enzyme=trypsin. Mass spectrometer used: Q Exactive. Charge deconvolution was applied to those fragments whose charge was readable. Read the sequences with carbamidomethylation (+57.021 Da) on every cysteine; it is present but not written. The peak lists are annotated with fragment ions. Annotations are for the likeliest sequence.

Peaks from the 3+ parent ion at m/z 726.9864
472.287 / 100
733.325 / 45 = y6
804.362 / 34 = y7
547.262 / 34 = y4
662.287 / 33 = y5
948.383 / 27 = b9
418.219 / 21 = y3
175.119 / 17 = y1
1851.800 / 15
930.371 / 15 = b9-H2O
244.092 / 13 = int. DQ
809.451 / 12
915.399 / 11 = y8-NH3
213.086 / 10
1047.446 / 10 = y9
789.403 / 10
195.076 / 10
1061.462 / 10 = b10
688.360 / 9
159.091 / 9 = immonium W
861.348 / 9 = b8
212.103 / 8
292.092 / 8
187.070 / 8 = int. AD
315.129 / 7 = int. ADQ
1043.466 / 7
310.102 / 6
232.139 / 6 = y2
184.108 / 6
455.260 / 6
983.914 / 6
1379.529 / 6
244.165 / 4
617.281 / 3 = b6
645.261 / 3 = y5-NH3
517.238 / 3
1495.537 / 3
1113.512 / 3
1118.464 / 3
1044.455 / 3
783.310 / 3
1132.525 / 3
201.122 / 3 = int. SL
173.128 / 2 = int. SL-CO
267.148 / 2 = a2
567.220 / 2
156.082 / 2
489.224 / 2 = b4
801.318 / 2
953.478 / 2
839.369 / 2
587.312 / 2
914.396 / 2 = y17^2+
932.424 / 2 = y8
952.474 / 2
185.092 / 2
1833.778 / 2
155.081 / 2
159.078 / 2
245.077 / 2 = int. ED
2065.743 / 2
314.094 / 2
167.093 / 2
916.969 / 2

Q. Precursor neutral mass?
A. The neutral mass is 2177.937 Da, from (m/z − 1.00728) × 3.

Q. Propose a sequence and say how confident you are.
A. FFGHGAEDSLADQAAN[Deamidated]EWGR
Confidence: firm, 99%
Other contenders: -

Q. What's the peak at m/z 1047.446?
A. m/z 1047.446 represents y9, namely the last 9 residues (DQAANEWGR), charge 1+.

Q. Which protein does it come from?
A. Serum amyloid A-1 protein (SAA1, P0DJI8), residues 86 to 105.